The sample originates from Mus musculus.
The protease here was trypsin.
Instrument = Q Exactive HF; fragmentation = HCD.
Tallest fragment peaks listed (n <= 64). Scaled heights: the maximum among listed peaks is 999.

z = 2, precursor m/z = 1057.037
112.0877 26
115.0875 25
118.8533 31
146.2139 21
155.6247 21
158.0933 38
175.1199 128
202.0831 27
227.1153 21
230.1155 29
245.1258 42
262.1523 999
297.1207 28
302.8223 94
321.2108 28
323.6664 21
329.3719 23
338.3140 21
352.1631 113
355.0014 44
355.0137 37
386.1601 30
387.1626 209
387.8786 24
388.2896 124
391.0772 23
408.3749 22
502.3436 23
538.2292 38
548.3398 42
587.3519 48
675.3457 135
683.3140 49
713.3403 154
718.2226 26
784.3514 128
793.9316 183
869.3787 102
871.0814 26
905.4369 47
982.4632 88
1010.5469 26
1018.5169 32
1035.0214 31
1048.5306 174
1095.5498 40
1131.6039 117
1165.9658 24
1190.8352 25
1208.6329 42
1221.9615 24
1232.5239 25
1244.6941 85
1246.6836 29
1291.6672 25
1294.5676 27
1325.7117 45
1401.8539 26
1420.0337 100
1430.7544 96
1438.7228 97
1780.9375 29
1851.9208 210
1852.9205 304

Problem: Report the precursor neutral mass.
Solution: 2112.059 Da; that is (m/z − 1.00728) times 2.

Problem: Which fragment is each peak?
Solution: 112.0877: imm R-NH3 | 158.0933: y1-NH3 | 175.1199: y1 | 202.0831: int SN | 245.1258: y2-NH3 | 262.1523: y2 | 297.1207: b3-H2O | 675.3457: y6 | 683.3140: b6 | 793.9316: y14²⁺ | 869.3787: b8 | 905.4369: y8 | 982.4632: b9 | 1018.5169: y9 | 1048.5306: precursor-NH3²⁺ | 1095.5498: b10 | 1131.6039: y10 | 1208.6329: b11 | 1244.6941: y11 | 1291.6672: b12-H2O | 1430.7544: y13 | 1438.7228: b13 | 1780.9375: y16-H2O | 1851.9208: b17 | 1852.9205: b17 13C

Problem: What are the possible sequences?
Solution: [+42.0106]-ASNPDRGEILLTELQGDSR (confidence 0.99)